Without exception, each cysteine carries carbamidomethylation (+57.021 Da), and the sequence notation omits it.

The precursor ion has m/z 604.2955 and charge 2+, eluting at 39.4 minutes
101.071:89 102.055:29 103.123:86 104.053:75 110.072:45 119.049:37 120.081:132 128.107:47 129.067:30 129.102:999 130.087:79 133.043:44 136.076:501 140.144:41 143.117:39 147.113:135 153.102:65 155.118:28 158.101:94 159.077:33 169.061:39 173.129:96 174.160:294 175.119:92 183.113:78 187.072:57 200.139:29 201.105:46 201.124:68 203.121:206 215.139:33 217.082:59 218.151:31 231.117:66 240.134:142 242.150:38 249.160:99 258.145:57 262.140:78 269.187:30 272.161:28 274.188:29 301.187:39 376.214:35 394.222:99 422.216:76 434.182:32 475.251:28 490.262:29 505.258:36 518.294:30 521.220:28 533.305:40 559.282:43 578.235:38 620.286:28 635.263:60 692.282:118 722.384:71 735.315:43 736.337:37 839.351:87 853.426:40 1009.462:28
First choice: EGAPMGFGSGAVK, probability 90%
Molecular formula: C52H82N14O17S
Share of listed intensity explained: 32%
Bond coverage: 5 of 12
Interpreted peaks: 102.055 a1, 104.053 immonium M, 120.081 immonium F, 129.102 y1-18, 130.087 y1-17, 147.113 y1, 159.077 a2, 169.061 b2-18, 187.072 b2, 518.294 y6, 722.384 y8, 853.426 y9

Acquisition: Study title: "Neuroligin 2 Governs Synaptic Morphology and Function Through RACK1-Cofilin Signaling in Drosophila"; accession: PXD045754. The biological source of the sample is Drosophila melanogaster. The sample: extract: affinity pull-down. The protease used was trypsin. Measured on Q Exactive (HCD).